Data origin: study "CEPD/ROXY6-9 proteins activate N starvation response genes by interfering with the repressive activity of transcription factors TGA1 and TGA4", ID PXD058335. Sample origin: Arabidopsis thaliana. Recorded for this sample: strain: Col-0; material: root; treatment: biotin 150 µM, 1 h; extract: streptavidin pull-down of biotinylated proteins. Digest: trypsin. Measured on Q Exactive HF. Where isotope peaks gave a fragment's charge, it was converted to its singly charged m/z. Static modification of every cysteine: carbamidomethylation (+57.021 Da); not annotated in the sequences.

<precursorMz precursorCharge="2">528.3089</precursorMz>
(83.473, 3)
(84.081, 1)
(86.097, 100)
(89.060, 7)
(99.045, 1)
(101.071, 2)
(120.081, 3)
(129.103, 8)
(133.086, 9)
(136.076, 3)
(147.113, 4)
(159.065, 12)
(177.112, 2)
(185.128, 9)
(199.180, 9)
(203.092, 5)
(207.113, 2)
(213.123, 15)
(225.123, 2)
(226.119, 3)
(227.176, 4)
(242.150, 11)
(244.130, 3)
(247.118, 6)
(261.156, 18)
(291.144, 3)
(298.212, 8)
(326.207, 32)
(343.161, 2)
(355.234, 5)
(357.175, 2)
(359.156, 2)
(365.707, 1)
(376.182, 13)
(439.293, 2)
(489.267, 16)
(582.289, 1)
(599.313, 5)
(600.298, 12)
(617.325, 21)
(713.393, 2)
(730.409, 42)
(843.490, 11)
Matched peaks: 86.097 = imm(L/I), 730.409 = y6, 326.207 = b3, 617.325 = y5, 261.156 = y2, 489.267 = y4, 213.123 = b2, 376.182 = y3, 600.298 = y5-NH3, 843.490 = y7, 242.150 = int. LQ, 185.128 = a2, 199.180 = int. II-CO, 129.103 = y1-H2O, 298.212 = a3, 355.234 = int. ILQ, 599.313 = y5-H2O, 147.113 = y1, 227.176 = int. II, 244.130 = y2-NH3, 439.293 = b4, 359.156 = y3-NH3, 357.175 = int. QID, 343.161 = int. IDN, 101.071 = imm(Q), 365.707 = y6++, 84.081 = imm(K-NH3)
ID: (fo)-AIILQIDNK - 85% or something unlisted - 15%
Theoretical neutral mass: 1054.6023 Da
Share of listed intensity explained: 85%
Order not shown by the fragments: A1-I2